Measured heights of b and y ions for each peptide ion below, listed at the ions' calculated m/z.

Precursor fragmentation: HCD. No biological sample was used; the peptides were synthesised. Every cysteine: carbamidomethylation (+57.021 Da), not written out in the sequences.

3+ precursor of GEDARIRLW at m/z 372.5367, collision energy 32
peak(187.071, 17) "b2"
peak(205.097, 27) "y1"
peak(318.181, 8) "y2"
peak(372.237, 76) "y5++"
peak(407.756, 100) "y6++"
peak(456.257, 14) "b8++"
peak(465.269, 84) "y7++"
peak(474.282, 10) "y3"
peak(529.791, 20) "y8++"
peak(587.366, 22) "y4"

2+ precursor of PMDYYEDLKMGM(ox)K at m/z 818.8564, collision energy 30
peak(147.113, 5) "y1"
peak(229.101, 34) "b2"
peak(294.148, 3) "y2"
peak(344.127, 100) "b3"
peak(351.170, 16) "y3"
peak(482.210, 22) "y4"
peak(507.191, 27) "b4"
peak(610.305, 19) "y5"
peak(647.296, 5) "y10++"
peak(670.254, 12) "b5"
peak(704.810, 22) "y11++"
peak(723.389, 20) "y6"
peak(770.330, 18) "y12++"
peak(799.297, 11) "b6"
peak(838.416, 17) "y7"
peak(914.324, 18) "b7"
peak(967.459, 36) "y8"
peak(1027.408, 5) "b8"
peak(1130.522, 42) "y9"
peak(1293.585, 18) "y10"
peak(1408.612, 37) "y11"
peak(1539.653, 6) "y12"

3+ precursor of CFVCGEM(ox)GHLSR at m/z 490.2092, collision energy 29
peak(175.119, 8) "y1"
peak(256.651, 3) "y4++"
peak(262.151, 20) "y2"
peak(285.161, 2) "y5++"
peak(308.106, 39) "b2"
peak(358.679, 9) "y6++"
peak(375.235, 16) "y3"
peak(407.175, 14) "b3"
peak(423.200, 3) "y7++"
peak(451.711, 26) "y8++"
peak(512.294, 9) "y4"
peak(531.726, 100) "y9++"
peak(569.315, 25) "y5"
peak(581.261, 45) "y10++"
peak(654.795, 6) "y11++"
peak(716.351, 10) "y6"
peak(845.393, 4) "y7"
peak(902.415, 27) "y8"
peak(1062.446, 8) "y9"

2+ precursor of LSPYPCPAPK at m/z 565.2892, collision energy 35
peak(147.113, 11) "y1"
peak(201.123, 16) "b2"
peak(244.166, 14) "y2"
peak(315.203, 4) "y3"
peak(335.173, 16) "y6++"
peak(412.255, 21) "y4"
peak(416.705, 5) "y7++"
peak(465.231, 14) "y8++"
peak(508.747, 4) "y9++"
peak(572.286, 5) "y5"
peak(669.339, 100) "y6"
peak(832.402, 14) "y7"
peak(929.455, 15) "y8"

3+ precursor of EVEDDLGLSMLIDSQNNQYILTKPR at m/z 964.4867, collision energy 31
peak(175.119, 15) "y1"
peak(229.118, 60) "b2"
peak(272.172, 100) "y2"
peak(358.161, 15) "b3"
peak(400.267, 53) "y3"
peak(473.188, 16) "b4"
peak(501.314, 49) "y4"
peak(588.215, 23) "b5"
peak(614.398, 70) "y5"
peak(687.878, 4) "y11++"
peak(701.299, 9) "b6"
peak(727.482, 28) "y6"
peak(731.394, 24) "y12++"
peak(758.320, 9) "b7"
peak(788.908, 31) "y13++"
peak(845.450, 32) "y14++"
peak(871.404, 6) "b8"
peak(890.546, 24) "y7"
peak(901.992, 38) "y15++"
peak(967.512, 26) "y16++"
peak(1011.028, 79) "y17++"
peak(1018.604, 12) "y8"
peak(1067.570, 21) "y18++"
peak(1096.081, 90) "y19++"
peak(1132.647, 13) "y9"
peak(1152.623, 21) "y20++"
peak(1210.136, 13) "y21++"
peak(1246.690, 24) "y10"
peak(1267.650, 22) "y22++"
peak(1332.171, 24) "y23++"
peak(1374.749, 17) "y11"
peak(1461.781, 32) "y12"
peak(1576.808, 43) "y13"
peak(1689.892, 20) "y14"
peak(1802.976, 5) "y15"

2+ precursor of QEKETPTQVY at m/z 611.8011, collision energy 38
peak(182.081, 100) "y1"
peak(258.108, 13) "b2"
peak(281.150, 51) "y2"
peak(357.177, 9) "b6++"
peak(386.203, 9) "b3"
peak(407.701, 13) "b7++"
peak(515.246, 19) "b4"
peak(616.294, 43) "b5"
peak(814.394, 26) "b7"
peak(942.453, 14) "b8"

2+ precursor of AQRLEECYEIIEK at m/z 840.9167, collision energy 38
peak(147.113, 23) "y1"
peak(200.103, 3) "b2"
peak(276.155, 21) "y2"
peak(389.239, 10) "y3"
peak(502.324, 6) "y4"
peak(590.259, 4) "b9++"
peak(598.331, 11) "b5"
peak(727.373, 14) "b6"
peak(887.404, 20) "b7"
peak(1050.467, 17) "b8"
peak(1179.510, 100) "b9"
peak(1292.594, 27) "b10"

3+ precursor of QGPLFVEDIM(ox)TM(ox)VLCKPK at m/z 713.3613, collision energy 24
peak(147.113, 6) "y1"
peak(186.087, 10) "b2"
peak(244.166, 14) "y2"
peak(283.140, 5) "b3"
peak(532.291, 4) "y4"
peak(543.293, 6) "b5"
peak(570.285, 4) "y9++"
peak(626.827, 5) "y10++"
peak(684.340, 11) "y11++"
peak(744.444, 4) "y6"
peak(748.862, 44) "y12++"
peak(798.396, 100) "y13++"
peak(871.930, 62) "y14++"
peak(928.472, 6) "y15++"
peak(976.998, 21) "y16++"
peak(999.515, 5) "b9"
peak(1005.509, 8) "y17++"